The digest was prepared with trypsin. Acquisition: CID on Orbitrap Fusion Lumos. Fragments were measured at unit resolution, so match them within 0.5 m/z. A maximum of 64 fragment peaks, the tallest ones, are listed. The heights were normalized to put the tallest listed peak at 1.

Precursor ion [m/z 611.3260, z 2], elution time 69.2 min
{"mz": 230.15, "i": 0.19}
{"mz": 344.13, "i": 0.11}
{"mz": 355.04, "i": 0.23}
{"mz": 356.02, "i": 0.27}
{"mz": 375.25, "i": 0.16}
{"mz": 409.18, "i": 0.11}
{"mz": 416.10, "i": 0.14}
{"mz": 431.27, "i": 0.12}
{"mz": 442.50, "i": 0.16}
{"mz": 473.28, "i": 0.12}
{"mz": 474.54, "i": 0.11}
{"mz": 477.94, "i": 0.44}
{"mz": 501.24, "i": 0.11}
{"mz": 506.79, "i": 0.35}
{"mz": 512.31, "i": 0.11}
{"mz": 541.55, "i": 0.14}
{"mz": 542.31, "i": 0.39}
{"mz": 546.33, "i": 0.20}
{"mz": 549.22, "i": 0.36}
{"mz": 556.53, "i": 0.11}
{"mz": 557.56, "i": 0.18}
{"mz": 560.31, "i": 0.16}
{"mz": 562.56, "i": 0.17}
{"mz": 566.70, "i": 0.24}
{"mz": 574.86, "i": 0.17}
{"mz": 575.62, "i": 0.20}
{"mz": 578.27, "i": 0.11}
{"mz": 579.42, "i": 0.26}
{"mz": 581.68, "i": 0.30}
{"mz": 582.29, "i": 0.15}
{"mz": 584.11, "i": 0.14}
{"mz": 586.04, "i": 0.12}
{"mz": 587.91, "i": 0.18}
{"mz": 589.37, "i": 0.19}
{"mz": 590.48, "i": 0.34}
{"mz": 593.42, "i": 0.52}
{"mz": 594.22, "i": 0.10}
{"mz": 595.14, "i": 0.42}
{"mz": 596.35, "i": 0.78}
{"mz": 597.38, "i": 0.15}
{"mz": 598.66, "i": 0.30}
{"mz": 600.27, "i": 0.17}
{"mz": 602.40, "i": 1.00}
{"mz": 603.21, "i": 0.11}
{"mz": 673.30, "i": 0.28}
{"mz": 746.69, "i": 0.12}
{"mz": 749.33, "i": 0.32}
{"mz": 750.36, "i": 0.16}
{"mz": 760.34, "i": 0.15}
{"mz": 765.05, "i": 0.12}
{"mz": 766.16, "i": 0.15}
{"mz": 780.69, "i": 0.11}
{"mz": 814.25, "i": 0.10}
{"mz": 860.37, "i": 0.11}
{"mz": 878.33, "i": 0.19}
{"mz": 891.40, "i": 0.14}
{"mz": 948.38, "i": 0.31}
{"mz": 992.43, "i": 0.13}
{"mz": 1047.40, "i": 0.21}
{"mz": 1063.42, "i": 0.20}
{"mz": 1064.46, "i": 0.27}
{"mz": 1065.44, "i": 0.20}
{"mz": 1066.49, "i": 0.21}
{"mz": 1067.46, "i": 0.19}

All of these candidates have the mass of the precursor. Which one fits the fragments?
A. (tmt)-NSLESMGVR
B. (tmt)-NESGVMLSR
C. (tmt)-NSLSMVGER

Result: A, (tmt)-NSLESMGVR.

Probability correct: 0.98
Fragment matches:
549.22  y5
878.33  y8
344.13  b1
431.27  b2
673.30  b4
760.34  b5
891.40  b6
948.38  b7
1047.40  b8
860.37  y8-H2O
602.40  precursor-H2O++